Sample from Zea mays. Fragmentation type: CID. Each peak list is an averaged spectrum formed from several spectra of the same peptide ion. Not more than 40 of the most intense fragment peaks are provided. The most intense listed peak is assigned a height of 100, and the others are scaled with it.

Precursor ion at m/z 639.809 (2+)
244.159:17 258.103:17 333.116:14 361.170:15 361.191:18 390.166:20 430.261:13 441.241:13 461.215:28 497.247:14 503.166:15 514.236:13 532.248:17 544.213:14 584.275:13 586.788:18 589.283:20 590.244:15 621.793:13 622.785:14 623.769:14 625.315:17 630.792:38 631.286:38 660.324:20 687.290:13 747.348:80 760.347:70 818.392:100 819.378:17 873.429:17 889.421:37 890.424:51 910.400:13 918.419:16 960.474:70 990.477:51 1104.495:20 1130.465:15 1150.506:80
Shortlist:
1. KC(cam)TAASALDGER: 99%
Mods: carbamidomethylation on C2; Matched intensity: 62%; Backbone bonds with an ion: 9 of 11; Stretches of unproven order: L8-D9, G10-E11
Peak assignments:
244.159 17 ?
258.103 17 ?
333.116 14 internal C(cam)TA
361.170 15 ?
361.191 18 y3
390.166 20 b3
430.261 13 ?
441.241 13 ?
461.215 28 b4
497.247 14 ?
503.166 15 ?
514.236 13 b5-H2O
532.248 17 b5
544.213 14 b11-NH3^2
584.275 13 ?
586.788 18 ?
589.283 20 y5
590.244 15 ?
621.793 13 ?
622.785 14 ?
623.769 14 ?
625.315 17 ?
630.792 38 precursor-H2O^2
631.286 38 precursor-NH3^2
660.324 20 y6
687.290 13 ?
747.348 80 y7
760.347 70 ?
818.392 100 y8
819.378 17 ?
873.429 17 ?
889.421 37 y9
890.424 51 a9
910.400 13 ?
918.419 16 b9
960.474 70 ?
990.477 51 y10
1104.495 20 b11
1130.465 15 ?
1150.506 80 y11